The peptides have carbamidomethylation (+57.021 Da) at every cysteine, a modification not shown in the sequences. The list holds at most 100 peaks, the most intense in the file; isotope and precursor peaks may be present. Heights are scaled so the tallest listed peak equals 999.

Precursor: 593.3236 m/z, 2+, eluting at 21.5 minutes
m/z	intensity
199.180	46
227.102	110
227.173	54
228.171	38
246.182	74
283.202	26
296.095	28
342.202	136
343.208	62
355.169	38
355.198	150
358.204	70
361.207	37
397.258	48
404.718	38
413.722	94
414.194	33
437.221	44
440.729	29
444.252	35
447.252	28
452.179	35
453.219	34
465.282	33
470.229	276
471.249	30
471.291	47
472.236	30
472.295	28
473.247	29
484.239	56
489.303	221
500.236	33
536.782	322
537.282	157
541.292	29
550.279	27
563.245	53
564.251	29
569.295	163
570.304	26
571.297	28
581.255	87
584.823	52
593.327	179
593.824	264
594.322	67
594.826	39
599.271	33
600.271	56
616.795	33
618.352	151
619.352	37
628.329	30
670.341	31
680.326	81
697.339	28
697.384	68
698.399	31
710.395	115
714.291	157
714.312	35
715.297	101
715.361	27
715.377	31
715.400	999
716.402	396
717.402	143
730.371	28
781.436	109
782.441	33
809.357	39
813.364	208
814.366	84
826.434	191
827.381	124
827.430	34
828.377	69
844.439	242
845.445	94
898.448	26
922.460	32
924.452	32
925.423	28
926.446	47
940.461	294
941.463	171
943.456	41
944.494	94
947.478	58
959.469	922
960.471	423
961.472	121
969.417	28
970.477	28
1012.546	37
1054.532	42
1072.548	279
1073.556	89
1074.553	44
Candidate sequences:
#1 LLDEPEKDVK (0.99)
PTMs: none | Precursor mass error: +3.2 ppm | Share of listed intensity explained: 65% | Backbone bonds with an ion: 8 of 9 | Stretches of unproven order: V9-K10
Peaks accounted for:
199.180 a2
227.102 int. EP
227.173 b2
228.171 y2-H2O
246.182 y2
342.202 b3
343.208 b3 iso1
355.198 int. PEK
358.204 y6²⁺
361.207 y3
413.722 y7-H2O²⁺
471.249 b4
471.291 y4-H2O
472.295 y4-H2O iso1
484.239 int. EPEK
489.303 y4
536.782 y9²⁺
537.282 y9²⁺ iso1
550.279 b5-H2O
569.295 int. PEKDV
618.352 y5
619.352 y5 iso1
697.339 b6
697.384 y6-H2O
715.400 y6
716.402 y6 iso1
717.402 y6 iso2
826.434 y7-H2O
827.430 y7-H2O iso1
844.439 y7
845.445 y7 iso1
922.460 b8-H2O
940.461 b8
941.463 b8 iso1
959.469 y8
960.471 y8 iso1
961.472 y8 iso2
1054.532 y9-H2O
1072.548 y9
1073.556 y9 iso1
1074.553 y9 iso2

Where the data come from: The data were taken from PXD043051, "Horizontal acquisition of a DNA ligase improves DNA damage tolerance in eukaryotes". Sample source (organism): Adineta vaga. The sample: material: whole animal soluble protein extract. The digestion used trypsin. Data were collected on timsTOF Pro.